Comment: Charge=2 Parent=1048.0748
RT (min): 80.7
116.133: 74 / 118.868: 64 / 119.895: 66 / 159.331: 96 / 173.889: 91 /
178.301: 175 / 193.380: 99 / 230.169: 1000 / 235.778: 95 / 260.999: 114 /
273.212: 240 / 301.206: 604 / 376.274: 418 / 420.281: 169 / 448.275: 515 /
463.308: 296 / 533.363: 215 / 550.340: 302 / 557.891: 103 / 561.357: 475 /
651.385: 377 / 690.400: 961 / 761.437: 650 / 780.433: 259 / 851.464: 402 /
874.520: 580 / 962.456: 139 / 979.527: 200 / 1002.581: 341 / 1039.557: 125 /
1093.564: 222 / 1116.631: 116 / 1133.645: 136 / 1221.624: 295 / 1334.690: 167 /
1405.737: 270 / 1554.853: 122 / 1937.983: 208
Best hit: (+229.16)-AFLEALQNQAETSSK(+229.16) (high, 99%)
Chemical formula: C86[13C]8H153N21[15N]2O30 | Explained intensity: 84% | Bonds covered: 14 of 14 | Source protein: Heat shock protein 75 kDa, mitochondrial (Trap1, Q9CQN1) | Protein positions: 184-198 | Species: Mus musculus
Assignments: y1 = 376.274; y2 = 463.308; y3 = 550.340; y4 = 651.385; y5 = 780.433; y6 = 851.464; y7 = 979.527; y8 = 1093.564; y9 = 1221.624; y11 = 1405.737; b1 = 301.206; b2 = 448.275; b3 = 561.357; b4 = 690.400; b5 = 761.437; b6 = 874.520; b7 = 1002.581; b8 = 1116.631; a1 = 273.212; a2 = 420.281; a3 = 533.363; p-NH3^2 = 1039.557; whole tag = 230.169

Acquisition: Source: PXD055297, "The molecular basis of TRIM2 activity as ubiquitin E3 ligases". The study's record names Homo sapiens and Mus musculus. Sample conditions: method: TMT isobaric labelling, high pH reversed-phase fractionation, nanoLC-MS/MS DDA; fraction: fraction 7. Digestion enzyme: trypsin. Fragmentation method: HCD.